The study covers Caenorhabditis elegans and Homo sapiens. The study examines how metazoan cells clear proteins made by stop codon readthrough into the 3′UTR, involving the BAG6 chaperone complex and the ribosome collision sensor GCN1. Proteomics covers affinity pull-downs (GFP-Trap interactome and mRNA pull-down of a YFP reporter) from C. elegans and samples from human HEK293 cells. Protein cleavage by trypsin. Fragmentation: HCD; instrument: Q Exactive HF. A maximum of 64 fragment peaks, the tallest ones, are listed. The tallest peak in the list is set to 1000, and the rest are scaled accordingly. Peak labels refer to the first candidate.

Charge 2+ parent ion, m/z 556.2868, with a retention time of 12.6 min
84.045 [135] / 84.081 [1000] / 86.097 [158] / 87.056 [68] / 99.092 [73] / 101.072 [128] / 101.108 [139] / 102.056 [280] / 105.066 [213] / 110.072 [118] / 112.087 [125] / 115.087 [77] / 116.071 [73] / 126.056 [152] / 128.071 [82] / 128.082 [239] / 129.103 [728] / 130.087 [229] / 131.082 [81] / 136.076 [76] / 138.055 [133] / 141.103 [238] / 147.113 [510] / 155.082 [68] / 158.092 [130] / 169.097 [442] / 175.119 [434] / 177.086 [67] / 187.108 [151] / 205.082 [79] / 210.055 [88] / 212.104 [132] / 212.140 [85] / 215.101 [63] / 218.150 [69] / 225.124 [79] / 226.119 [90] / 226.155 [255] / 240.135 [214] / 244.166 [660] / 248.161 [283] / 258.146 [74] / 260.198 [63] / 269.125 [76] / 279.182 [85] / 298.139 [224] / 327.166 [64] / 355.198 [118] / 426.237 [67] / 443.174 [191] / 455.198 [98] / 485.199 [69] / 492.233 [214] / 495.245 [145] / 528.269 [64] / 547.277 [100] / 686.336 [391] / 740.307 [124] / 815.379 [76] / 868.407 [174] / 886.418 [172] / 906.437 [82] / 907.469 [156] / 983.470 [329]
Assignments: y1 +K at 147.113; y2 +P at 244.166; y6 at 686.336; y7 +E at 815.379; y8 +A at 886.418; y9 +P at 983.470; y9++ at 492.233; b2 +KP at 226.155; b4 +AE at 426.237; b8 at 868.407; y1-H2O at 129.103; y1-NH3 at 130.087; y3-H2O at 355.198; b3-H2O at 279.182; a1 at 101.108; parent-H2O++ at 547.277; int(PAE) at 298.139; int(EPSE) at 443.174; imm. E-H2O at 84.045; imm. K-NH3 at 84.081; imm. E at 102.056
Potential peptides:
#1 KPAEPSEEPK	near certain, 99%
Share of listed intensity explained: 52%
Cleavages seen: 6 of 9
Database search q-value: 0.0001
Precursor neutral mass: 1110.559 Da
Order taken from the database: P5-E8